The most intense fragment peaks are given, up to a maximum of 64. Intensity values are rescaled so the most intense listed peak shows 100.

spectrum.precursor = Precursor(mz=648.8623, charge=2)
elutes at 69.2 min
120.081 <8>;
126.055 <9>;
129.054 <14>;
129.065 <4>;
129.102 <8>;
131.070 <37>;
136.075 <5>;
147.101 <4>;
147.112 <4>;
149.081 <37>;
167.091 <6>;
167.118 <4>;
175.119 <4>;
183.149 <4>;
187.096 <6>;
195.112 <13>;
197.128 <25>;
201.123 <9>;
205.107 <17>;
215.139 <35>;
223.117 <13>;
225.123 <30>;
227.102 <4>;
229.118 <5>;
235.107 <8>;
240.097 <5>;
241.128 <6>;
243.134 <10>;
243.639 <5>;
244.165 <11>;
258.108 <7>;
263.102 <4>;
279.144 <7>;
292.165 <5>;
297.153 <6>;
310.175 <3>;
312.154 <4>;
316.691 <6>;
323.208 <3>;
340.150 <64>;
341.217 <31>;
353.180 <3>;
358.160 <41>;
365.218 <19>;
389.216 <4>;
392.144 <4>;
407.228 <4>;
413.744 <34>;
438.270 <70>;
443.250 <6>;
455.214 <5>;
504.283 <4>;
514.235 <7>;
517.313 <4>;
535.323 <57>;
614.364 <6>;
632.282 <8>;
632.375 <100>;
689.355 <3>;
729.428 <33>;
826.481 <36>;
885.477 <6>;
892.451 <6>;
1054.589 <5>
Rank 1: EIDLPPPPPPPK
Assignment confidence: very strong, 99%
Chemical formula: C62H97N13O17
Calculated mass: 1295.7125 Da
Error: -1.9 ppm
Intensity explained: 66%
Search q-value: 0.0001
Measured neutral mass: 1295.710 Da
What each peak is: y1-H2O = 129.102, y1 = 147.112, int. PP-CO = 167.118, int. PP = 195.112, int. ID-CO = 201.123, a2 = 215.139, b2-H2O = 225.123, int. ID = 229.118, b2 = 243.134, y2 = 244.165, int. PPP = 292.165, y6 2+ = 316.691, y3-H2O = 323.208, b3-H2O = 340.150, y3 = 341.217, b3 = 358.160, y7 2+ = 365.218, int. PPPP = 389.216, y8 2+ = 413.744, y4 = 438.270, y5 = 535.323, y6 = 632.375, y7 = 729.428, y8 = 826.481, y10 = 1054.589

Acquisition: The sample analysed here came from Marchantia polymorpha. The protease here was trypsin. These are HCD spectra acquired on Orbitrap Exploris 480.